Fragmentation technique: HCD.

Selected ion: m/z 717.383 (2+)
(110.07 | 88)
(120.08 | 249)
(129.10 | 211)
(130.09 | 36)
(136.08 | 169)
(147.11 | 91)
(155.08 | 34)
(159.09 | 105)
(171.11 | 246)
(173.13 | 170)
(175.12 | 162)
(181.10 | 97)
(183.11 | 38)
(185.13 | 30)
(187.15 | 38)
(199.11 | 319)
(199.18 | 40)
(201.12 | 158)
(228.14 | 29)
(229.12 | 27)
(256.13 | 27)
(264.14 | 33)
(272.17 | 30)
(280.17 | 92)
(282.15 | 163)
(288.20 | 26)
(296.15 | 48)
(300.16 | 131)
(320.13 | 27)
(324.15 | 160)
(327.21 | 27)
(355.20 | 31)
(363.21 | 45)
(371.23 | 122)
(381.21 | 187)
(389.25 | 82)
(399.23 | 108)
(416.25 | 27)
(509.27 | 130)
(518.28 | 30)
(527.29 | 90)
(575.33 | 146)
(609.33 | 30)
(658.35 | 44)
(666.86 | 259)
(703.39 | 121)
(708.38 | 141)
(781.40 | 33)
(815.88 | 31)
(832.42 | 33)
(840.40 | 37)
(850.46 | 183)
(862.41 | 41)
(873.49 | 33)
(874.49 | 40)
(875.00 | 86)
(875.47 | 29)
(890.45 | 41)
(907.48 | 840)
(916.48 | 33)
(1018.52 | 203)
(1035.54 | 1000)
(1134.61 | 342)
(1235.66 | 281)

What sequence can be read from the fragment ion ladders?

Taking the precursor at m/z 717.383 with its charge of 2+, we get a neutral mass of 1432.751 Da.

y fragments, read from the C-terminus, starting with one water and one proton (19.018):
y1 175.12: +156.10 = R
y2 288.20: +113.08 = L/I
y3 389.25: +101.05 = T
y4 575.33: +186.08 = W
y5 703.39: +128.06 = Q
y6 850.46: +147.07 = F
y7 907.48: +57.02 = G
y8 1035.54: +128.06 = Q
y9 1134.61: +99.07 = V
y10 1235.66: +101.05 = T
From the last y ion up to MH+: 198.10 = a gap, perhaps P + T

Stepping through the b ions from the N-terminus, beginning from a proton (1.007):
b2 199.11: +198.10 = a gap, perhaps P + T
b3 300.16: +101.05 = T
b4 399.23: +99.07 = V
b5 527.29: +128.06 = Q

Sequence with mass gaps: [198.10]TVQGFQWTLR. Leu and Ile weigh the same, so both are written L.

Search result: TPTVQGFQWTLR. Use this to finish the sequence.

198.10 = TP (calculated 198.100)
The peptide's calculated mass is 1432.746 Da.

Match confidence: 0.99
Peak identities: 120.08 [Imm-F] | 159.09 [Imm-W] | 171.11 [a2] | 173.13 [int(TV-28)] | 175.12 [y1] | 181.10 [b2-18] | 183.11 [int(TV-18)] | 199.11 [b2] | 201.12 [int(TV)] | 228.14 [int(VQ)] | 282.15 [b3-18] | 288.20 [y2] | 300.16 [b3] | 371.23 [a4] | 381.21 [b4-18] | 389.25 [y3] | 399.23 [b4] | 509.27 [b5-18] | 527.29 [b5] | 575.33 [y4] | 609.33 [y10-18^2+] | 666.86 [y11^2+] | 703.39 [y5] | 708.38 [parent-18^2+] | 850.46 [y6] | 890.45 [y7-17] | 907.48 [y7] | 1018.52 [y8-17] | 1035.54 [y8] | 1134.61 [y9] | 1235.66 [y10]